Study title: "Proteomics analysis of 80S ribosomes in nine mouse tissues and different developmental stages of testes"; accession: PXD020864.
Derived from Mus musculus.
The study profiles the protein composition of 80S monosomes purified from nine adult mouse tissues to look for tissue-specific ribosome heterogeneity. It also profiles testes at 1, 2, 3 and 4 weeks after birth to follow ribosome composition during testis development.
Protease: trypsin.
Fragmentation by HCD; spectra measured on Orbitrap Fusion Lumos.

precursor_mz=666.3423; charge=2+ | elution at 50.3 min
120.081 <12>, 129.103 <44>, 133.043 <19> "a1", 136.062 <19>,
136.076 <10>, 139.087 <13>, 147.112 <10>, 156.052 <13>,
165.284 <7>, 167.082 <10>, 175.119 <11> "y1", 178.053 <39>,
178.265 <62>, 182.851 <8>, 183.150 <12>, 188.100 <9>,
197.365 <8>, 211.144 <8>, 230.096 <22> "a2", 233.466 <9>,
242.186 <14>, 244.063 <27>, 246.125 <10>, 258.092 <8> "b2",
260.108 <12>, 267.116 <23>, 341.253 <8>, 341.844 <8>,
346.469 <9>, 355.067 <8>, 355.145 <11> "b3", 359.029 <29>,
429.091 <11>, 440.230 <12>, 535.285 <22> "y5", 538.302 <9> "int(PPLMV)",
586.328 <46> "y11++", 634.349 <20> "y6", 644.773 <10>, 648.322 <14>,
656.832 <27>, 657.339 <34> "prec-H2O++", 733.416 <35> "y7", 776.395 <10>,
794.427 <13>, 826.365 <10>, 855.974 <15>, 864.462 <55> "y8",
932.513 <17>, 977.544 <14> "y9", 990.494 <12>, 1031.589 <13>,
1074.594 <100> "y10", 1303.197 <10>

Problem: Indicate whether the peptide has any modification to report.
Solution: Yes. Reportable: carbamidomethylation on C1.

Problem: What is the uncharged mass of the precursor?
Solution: From (m/z − 1.00728) × 2 we get 1330.670 Da.

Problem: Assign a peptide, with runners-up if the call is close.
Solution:
1. C(+57.02)PPLMVVATTSR (confidence 0.99)

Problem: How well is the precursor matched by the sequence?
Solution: Using the theoretical m/z of 666.3441, one obtains an error of -2.8 ppm.